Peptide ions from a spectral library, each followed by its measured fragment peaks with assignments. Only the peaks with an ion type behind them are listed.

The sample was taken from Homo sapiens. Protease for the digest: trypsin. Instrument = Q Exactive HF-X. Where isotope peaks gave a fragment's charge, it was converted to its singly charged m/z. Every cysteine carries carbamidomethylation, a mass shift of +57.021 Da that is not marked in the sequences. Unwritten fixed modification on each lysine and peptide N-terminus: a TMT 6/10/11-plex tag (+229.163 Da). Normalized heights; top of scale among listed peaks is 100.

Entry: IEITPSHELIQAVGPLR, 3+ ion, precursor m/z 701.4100
101.071 -- 3.8 <imm(Q)>
110.071 -- 100.0 <imm(H)>
158.092 -- 4.1 <y1-NH3>
175.119 -- 25.2 <y1>
230.170 -- 53.5 <cleaved tag>
242.150 -- 3.8 <internal IQ>
267.109 -- 6.5 <internal HE>
315.259 -- 5.2 <a1>
343.254 -- 10.5 <b1>
368.229 -- 7.1 <y3-NH3>
442.277 -- 11.1 <y4>
472.297 -- 18.2 <b2>
541.346 -- 11.1 <y5>
557.387 -- 4.2 <a3>
585.381 -- 17.8 <b3>
612.383 -- 16.9 <y6>
668.417 -- 6.2 <b4-H2O>
686.429 -- 35.4 <b4>
723.415 -- 4.9 <y7-NH3>
740.442 -- 33.3 <y7>
842.517 -- 7.7 <a6>
853.524 -- 28.5 <y8>
870.513 -- 37.6 <b6>
966.609 -- 27.8 <y9>
979.576 -- 20.7 <a7>
989.561 -- 19.8 <b7-H2O>
1007.572 -- 25.8 <b7>
1095.652 -- 21.9 <y10>
1108.619 -- 10.7 <a8>
1118.606 -- 4.3 <b8-H2O>
1136.615 -- 58.9 <b8>
1249.698 -- 15.7 <b9>
Certainty: 99%